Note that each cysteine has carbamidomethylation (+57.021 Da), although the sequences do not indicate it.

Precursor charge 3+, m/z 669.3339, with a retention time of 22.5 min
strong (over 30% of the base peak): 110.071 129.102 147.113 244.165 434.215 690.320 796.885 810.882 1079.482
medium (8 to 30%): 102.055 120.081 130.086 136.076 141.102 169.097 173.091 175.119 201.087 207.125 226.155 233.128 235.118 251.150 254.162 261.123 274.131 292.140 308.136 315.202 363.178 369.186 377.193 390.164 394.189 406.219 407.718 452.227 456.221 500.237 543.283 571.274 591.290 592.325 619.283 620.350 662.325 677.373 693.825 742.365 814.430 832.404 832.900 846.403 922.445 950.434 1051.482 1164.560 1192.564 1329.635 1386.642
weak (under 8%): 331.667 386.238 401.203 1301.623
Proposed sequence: PRDSYAPYELHGPHAAPK 99%
Modified residues: none
Elemental formula: C91H132N26O26
Matched intensity: 80%
Bond coverage: 15 of 17
Precursor neutral mass: 2004.980 Da
Peak annotations:
  102.06 Imm-E
  110.07 Imm-H
  129.10 y(1)-H2O
  130.09 y(1)-NH3
  136.08 Imm-Y
  141.10 int(AP-CO)
  147.11 y(1)
  169.10 int(AP)
  207.13 int(PH-CO)
  226.16 y(2)-H2O
  233.13 int(PY-CO)
  235.12 int(PH)
  244.17 y(2)
  251.15 int(LH)
  254.16 b(2)
  261.12 int(PY)
  292.14 int(HGP)
  315.20 y(3)
  363.18 int(GPHA)
  369.19 b(3)
  377.19 int(PHAA)
  386.24 y(4)
  390.16 int(PYE)
  394.19 b(7)++
  407.72 y(8)++
  456.22 b(4)
  591.29 a(5)
  619.28 b(5)
  620.35 y(6)
  662.33 a(6)
  677.37 y(7)
  690.32 b(6)
  693.83 b(12)++
  810.88 b(14)++
  814.43 y(8)
  846.40 b(15)++
  922.45 a(8)
  950.43 b(8)
  1051.48 a(9)
  1079.48 b(9)
  1164.56 a(10)
  1192.56 b(10)
  1301.62 a(11)
  1329.64 b(11)
  1386.64 b(12)

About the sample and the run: The sample: run type: standard. Fragmentation used: HCD. Sample: chemically synthesised peptides.